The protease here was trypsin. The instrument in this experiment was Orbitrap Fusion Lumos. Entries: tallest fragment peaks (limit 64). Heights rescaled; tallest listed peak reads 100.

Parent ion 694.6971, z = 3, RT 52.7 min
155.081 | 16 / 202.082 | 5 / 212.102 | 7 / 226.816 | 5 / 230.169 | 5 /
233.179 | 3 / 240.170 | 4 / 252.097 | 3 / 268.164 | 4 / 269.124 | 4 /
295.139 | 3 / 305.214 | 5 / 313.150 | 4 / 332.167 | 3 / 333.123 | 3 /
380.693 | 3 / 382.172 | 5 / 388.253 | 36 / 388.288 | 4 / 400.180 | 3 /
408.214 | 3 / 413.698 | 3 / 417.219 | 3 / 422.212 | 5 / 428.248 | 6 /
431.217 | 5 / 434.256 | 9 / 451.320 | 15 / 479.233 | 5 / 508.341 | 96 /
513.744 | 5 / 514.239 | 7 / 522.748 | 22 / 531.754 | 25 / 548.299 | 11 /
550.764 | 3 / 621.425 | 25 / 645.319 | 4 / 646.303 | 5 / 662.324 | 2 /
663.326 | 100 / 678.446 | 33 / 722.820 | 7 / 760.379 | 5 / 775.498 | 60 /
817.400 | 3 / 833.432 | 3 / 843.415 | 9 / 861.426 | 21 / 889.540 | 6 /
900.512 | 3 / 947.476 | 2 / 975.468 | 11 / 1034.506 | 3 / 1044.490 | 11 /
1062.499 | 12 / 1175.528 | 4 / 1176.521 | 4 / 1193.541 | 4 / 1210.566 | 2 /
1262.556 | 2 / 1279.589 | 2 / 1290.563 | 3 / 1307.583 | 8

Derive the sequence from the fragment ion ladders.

Since the precursor at m/z 694.6971 has charge 3+, its neutral mass is 2081.069 Da.

From a start of water plus a proton (19.018), the y ions read from the C-terminal end:
y1 451.320: +432.302 = K(+304.21)
y2 508.341: +57.021 = G
y3 621.425: +113.084 = L/I
y4 678.446: +57.021 = G
y5 775.498: +97.052 = P
y6 889.540: +114.042 = N
MH+ exceeds the last y ion by 1192.54, corresponding to a gap, left open

b ladder, read from the N-terminal end, beginning with a proton (1.007):
b1 434.256: +433.249 = E with the terminal +304.21
b2 548.299: +114.043 = N
b3 663.326: +115.027 = D
b4 760.379: +97.053 = P
b5 861.426: +101.047 = T
b6 975.468: +114.042 = N
b7 1062.499: +87.031 = S
b8 1193.541: +131.042 = M
b9 1307.583: +114.042 = N

The matching peptide is (tmtpro)-ENDPTNSMNPGIGK(tmtpro); 2081.071 Da is its calculated mass. The steps do not tell L from I, so the letters chosen there are not shown by the ladders.

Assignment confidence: firm
Fragment ions:
- b3, 663.326
- y2, 508.341
- y5, 775.498
- y5++, 388.253
- y4, 678.446
- y3, 621.425
- b5, 861.426
- internal-PG, 155.081
- y1, 451.320
- b7, 1062.499
- b7-H2O, 1044.490
- b2, 548.299
- b6, 975.468
- b1, 434.256
- b5-H2O, 843.415
- b9, 1307.583
- internal-NP, 212.102
- y6, 889.540
- tag ion, 305.214
- internal-NS, 202.082
- b4, 760.379
- b3-NH3, 646.303
- internal-PGI, 268.164
- internal-PTN, 313.150
- internal-NPG, 269.124
- b8, 1193.541
- b8-NH3, 1176.521
- b8-H2O, 1175.528
- b3-H2O, 645.319
- internal-PTNS, 400.180
- b9-NH3, 1290.563
- a5, 833.432
- internal-NSM, 333.123
- internal-PTN-H2O, 295.139
- a7, 1034.506
- a9, 1279.589
- a6, 947.476